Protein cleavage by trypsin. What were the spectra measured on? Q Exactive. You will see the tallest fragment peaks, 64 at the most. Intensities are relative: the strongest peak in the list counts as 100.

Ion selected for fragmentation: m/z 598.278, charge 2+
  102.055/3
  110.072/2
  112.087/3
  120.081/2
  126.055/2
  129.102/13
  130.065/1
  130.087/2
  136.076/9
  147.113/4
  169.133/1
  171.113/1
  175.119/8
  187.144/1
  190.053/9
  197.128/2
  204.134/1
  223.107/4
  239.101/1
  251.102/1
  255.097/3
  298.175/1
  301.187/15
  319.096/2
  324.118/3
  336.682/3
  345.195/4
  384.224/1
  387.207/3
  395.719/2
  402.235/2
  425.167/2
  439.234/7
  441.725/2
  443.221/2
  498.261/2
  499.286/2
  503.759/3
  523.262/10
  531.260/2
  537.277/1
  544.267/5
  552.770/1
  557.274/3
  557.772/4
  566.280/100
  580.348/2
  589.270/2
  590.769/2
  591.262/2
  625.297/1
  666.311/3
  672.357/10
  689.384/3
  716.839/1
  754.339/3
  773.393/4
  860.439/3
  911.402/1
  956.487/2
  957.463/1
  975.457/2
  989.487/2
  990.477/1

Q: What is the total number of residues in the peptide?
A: 9 residues.

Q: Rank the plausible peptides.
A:
- (ac)-M(ox)ESTPFNRR, probability 99%

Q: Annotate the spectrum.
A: precursor-CH4SO^2+ 566.280, y5-NH3 672.357, b1 190.053, y1 175.119, y7^2+ 439.234, y5^2+ 345.195, imm. E 102.055, y5-NH3^2+ 336.682, b2-CH4SO 255.097, y6-NH3^2+ 387.207, y5 689.384, imm. R-NH3 112.087, y8^2+ 503.759, y7-NH3 860.439, precursor-H2O^2+ 589.270, imm. F 120.081, y6^2+ 395.719, y8-NH3 989.487, b2 319.096